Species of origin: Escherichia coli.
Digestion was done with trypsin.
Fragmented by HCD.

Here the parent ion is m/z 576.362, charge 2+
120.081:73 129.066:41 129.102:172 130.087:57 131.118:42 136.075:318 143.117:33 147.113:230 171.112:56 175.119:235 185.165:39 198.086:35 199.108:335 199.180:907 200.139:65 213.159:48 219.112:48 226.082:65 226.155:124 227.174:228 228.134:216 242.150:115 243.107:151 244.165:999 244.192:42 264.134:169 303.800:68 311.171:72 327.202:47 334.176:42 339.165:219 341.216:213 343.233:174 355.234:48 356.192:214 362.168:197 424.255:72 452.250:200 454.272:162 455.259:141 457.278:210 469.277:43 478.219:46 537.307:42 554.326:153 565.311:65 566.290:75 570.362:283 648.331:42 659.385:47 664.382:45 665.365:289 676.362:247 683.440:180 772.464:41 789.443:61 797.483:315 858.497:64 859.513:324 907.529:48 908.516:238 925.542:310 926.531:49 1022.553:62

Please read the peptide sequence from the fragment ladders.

From precursor m/z 576.362 and charge 2+, the neutral mass comes to 1150.709 Da.

Reading the y ions from the C-terminus, with water plus a proton (19.018) as the start:
y1 147.113: +128.095 = K
y2 244.165: +97.052 = P
y3 343.233: +99.068 = V
y4 457.278: +114.045 = N
y5 570.362: +113.084 = L/I
y6 683.440: +113.078 = L/I
y7 797.483: +114.043 = N
y8 925.542: +128.059 = Q
Difference between MH+ and the last y ion: 226.17 = perhaps L/I + L/I

b series | from N-terminus | start H+ (1.007):
b2 227.174: +226.167 = perhaps L/I + L/I
b3 355.234: +128.060 = Q
b4 469.277: +114.043 = N

From these steps alone: [226.167 Da]QNLLNVPK. L stands for leucine or isoleucine, which have the same mass.

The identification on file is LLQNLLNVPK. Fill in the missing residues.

226.167 Da is LL, whose residues add up to 226.168.
The peptide's calculated mass is 1150.707 Da.

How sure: 0.99
What each peak is: 244.165 (y2+) | 199.180 (a2+) | 797.483 (y7+) | 925.542 (y8+) | 570.362 (y5+) | 908.516 (y8-NH3+) | 147.113 (y1+) | 227.174 (b2+) | 228.134 (int NL) | 356.192 (int LQN) | 341.216 (int NLL) | 457.278 (y4+) | 452.250 (b4-NH3+) | 683.440 (y6+) | 343.233 (y3+) | 129.102 (y1-H2O+) | 243.107 (int QN) | 455.259 (int NLLN) | 226.155 (y2-H2O+) | 242.150 (int LQ) | 424.255 (int LNVP) | 311.171 (int NVP) | 200.139 (int NL-CO) | 130.087 (y1-NH3+) | 355.234 (b3+) | 327.202 (int LNV) | 469.277 (b4+)